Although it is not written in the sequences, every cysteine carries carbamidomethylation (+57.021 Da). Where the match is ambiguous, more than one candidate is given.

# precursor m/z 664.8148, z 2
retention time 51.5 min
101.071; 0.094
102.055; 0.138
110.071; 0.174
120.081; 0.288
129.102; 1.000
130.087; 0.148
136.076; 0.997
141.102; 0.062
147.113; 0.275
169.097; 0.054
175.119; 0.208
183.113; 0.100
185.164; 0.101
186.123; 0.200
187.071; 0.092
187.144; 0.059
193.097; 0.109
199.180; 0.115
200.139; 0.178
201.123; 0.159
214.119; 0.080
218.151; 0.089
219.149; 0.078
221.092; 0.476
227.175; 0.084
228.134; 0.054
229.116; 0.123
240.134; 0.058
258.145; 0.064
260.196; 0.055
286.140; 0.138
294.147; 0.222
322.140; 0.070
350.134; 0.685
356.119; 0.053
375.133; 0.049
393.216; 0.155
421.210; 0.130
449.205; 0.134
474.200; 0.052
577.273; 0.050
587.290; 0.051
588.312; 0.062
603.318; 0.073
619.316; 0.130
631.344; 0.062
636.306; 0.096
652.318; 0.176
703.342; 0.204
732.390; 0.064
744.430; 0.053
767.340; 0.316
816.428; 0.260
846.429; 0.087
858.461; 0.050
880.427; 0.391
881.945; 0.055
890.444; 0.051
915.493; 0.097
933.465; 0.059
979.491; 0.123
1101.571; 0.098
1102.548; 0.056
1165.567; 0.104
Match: YGEVIDCVVM[Oxidation]K - almost certain
Chemical formula: C57H93N13O19S2 | Theoretical neutral mass: 1327.6152 Da | Matched intensity: 67% | Bond coverage: 9 of 10 | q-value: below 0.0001
Ion assignments:
147.113: y1
294.147: y2
393.216: y3
652.318: y5
767.340: y6
880.427: y7
979.491: y8
1165.567: y10
221.092: b2
350.134: b3
449.205: b4
129.102: y1-18
130.087: y1-17
703.342: y6-64
816.428: y7-64
915.493: y8-64
193.097: a2
322.140: a3
421.210: a4
187.071: internal GE
201.123: internal EV-28
229.116: internal EV
286.140: internal GEV
375.133: internal DCV
474.200: internal DCVV
102.055: imm E
136.076: imm Y

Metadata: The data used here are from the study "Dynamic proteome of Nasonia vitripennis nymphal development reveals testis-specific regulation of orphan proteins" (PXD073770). The biological material was derived from Nasonia vitripennis. Protease: trypsin. Acquisition was done on Q Exactive HF.